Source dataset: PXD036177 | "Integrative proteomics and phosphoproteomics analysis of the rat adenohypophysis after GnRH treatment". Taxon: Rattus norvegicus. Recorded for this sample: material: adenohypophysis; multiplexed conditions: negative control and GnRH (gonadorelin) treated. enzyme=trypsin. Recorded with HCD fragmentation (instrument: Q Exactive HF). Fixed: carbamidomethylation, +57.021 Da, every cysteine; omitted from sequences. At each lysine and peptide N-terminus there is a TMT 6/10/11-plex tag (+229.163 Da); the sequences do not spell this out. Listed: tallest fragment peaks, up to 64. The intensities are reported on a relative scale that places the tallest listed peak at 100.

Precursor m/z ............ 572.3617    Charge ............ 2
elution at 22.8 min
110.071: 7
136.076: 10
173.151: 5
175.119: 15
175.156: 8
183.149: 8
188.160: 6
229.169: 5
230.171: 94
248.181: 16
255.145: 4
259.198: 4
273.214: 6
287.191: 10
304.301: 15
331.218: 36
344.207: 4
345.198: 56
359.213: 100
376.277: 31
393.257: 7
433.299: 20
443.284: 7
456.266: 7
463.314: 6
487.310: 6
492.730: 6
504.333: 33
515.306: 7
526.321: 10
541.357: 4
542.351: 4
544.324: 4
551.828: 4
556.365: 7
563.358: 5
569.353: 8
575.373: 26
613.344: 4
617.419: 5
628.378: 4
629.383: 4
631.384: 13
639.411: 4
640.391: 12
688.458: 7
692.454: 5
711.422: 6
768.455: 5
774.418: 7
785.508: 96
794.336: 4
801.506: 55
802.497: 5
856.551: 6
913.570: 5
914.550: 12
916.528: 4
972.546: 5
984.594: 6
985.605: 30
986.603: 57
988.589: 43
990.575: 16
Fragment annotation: 376.277 -> y1+ +K; 433.299 -> y2+ +G; 504.333 -> y3+ +A; 575.373 -> y4+ +A; 688.458 -> y5+ +I; 785.508 -> y6+ +P; 393.257 -> y6++; 359.213 -> b1+ +E; 456.266 -> b2+ +P; 569.353 -> b3+ +I; 640.391 -> b4+ +A; 711.422 -> b5+ +A; 768.455 -> b6+ +G; 487.310 -> y3-NH3+; 331.218 -> a1+; 541.357 -> a3+; 563.358 -> prec-H2O++; 230.171 -> whole tag
Proposed sequence: EPIAAGK
ID confidence: 95%
Not ruled out: EPLAAGK (5%)
Mods: only the fixed ones | Formula: C46[13C]8H92N10[15N]2O14 | Calculated monoisotopic mass: 1142.7065 Da | Error: +2.0 ppm | Backbone bonds with an ion: 6 of 6 | Precursor neutral mass: 1142.709 Da | Order not shown by the fragments: none